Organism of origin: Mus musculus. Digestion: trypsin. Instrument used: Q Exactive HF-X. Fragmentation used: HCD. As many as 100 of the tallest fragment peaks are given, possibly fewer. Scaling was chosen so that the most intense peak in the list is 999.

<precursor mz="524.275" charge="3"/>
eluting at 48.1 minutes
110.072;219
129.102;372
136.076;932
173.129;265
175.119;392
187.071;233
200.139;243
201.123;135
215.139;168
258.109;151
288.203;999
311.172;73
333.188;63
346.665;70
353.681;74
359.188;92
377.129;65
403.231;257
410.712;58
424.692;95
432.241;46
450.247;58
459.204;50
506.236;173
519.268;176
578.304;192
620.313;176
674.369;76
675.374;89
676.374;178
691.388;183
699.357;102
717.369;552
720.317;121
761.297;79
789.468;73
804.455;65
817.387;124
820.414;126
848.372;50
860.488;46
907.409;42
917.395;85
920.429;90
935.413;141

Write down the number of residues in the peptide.
13 residues in total.

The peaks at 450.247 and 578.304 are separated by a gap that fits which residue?
The gap equals 128.057 and corresponds to glutamine (Q), which has a residue mass of 128.059.

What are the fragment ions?
- y1, 175.119
- y3, 333.188
- y4, 519.268
- y5, 620.313
- y6, 717.369
- y6^2, 359.188
- b4, 450.247
- b5, 578.304
- b6, 691.388
- y6-H2O, 699.357
- b6-NH3, 674.369
- imm H, 110.072
- imm Y, 136.076

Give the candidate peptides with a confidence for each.
- QLHAQLYPTWSAR (very strong)

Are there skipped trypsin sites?
None.

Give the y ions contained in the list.
y1, y3, y4, y5 and y6.

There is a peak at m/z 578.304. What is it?
Peak at m/z 578.304, assigned b5: the first 5 residues (QLHAQ), charge 1+.

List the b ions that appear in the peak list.
b4, b5 and b6.